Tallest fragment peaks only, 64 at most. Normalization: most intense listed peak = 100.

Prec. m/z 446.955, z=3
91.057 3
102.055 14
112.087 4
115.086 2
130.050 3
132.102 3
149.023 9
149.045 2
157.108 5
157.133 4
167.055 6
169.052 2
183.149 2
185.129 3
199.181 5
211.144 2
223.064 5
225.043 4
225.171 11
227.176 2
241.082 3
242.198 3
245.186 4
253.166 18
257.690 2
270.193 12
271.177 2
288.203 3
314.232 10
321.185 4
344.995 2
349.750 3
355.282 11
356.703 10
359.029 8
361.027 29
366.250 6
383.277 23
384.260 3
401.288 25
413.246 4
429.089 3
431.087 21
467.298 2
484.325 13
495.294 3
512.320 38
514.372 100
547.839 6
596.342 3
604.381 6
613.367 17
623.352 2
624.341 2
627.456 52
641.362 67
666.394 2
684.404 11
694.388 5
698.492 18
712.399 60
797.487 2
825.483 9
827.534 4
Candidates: {"RLLEEALLRLL": 0.99}
Elemental formula: C61H111N17O16
Calculated mass: 1337.8395 Da
Explained intensity: 81%
Bonds covered: 9 of 10
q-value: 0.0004
Neutral mass: 1337.843 Da
Order taken from the database: R1-L2
Matched peaks: 102.055 (imm(E)), 112.087 (imm(R-NH3)), 132.102 (y1), 157.133 (internal AL-CO), 185.129 (internal AL), 227.176 (y2-H2O), 242.198 (a2), 245.186 (y2), 253.166 (b2-NH3), 257.690 (y4 2+), 270.193 (b2), 314.232 (y5 2+), 321.185 (b5 2+), 349.750 (y6 2+), 355.282 (a3), 356.703 (b6 2+), 366.250 (b3-NH3), 383.277 (b3), 384.260 (y3-NH3), 401.288 (y3), 413.246 (b7 2+), 484.325 (a4), 495.294 (b4-NH3), 512.320 (b4), 514.372 (y4), 547.839 (b9 2+), 604.381 (b10 2+), 613.367 (a5), 623.352 (b5-H2O), 624.341 (b5-NH3), 627.456 (y5), 641.362 (b5), 684.404 (a6), 694.388 (b6-H2O), 698.492 (y6), 712.399 (b6), 797.487 (a7), 825.483 (b7), 827.534 (y7)

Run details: In terms of species, the sample is from Homo sapiens. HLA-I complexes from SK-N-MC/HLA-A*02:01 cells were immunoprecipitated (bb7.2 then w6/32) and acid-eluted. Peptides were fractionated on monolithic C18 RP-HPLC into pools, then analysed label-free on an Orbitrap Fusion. Recorded for this sample: run type: fraction series; strain: SK-N-MC expressing HLA-A*02:01; material: cells; health: Ewing sarcoma; treatment: interferon gamma; dose: 100 IU/mL; time: 24 h; extract: HLA class I peptides (bb7.2 immunoprecipitation); fraction: 7. Enzyme: none (no digestion step). Instrument: Orbitrap Fusion (fragmentation by HCD).